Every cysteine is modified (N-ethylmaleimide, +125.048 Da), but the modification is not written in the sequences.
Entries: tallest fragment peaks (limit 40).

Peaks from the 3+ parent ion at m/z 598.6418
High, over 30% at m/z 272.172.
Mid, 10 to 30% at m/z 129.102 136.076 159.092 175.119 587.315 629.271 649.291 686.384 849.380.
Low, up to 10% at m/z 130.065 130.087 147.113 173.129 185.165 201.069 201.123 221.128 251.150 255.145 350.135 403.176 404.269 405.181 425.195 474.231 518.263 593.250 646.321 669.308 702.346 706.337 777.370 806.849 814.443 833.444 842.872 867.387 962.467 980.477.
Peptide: EGYLKEM(ox)IQVLSDPR, probability 99%
Monoisotopic mass: 1792.9029 Da; Matched intensity: 61%; Cleavages seen: 8 of 14; Species: Drosophila melanogaster; Precursor neutral mass: 1792.904 Da
Ion assignments:
136.076  immonium Y
173.129  int LS-CO
175.119  y1
201.123  int LS
255.145  y2-NH3
272.172  y2
350.135  b3
405.181  int KEM(ox)
425.195  b7-H2O++
474.231  y4
518.263  int LKEM(ox)
587.315  y5
686.384  y6
702.346  b6-H2O
814.443  y7
849.380  b7-H2O
867.387  b7
962.467  b8-H2O
980.477  b8

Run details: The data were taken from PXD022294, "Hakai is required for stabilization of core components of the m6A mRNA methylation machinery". The sample under study is from Drosophila melanogaster. Experimental condition: strain: S2R+; material: cells; genotype: control knockdown (lacZ dsRNA). The digesting enzyme was trypsin. Precursors were fragmented using HCD; instrument: Q Exactive Plus.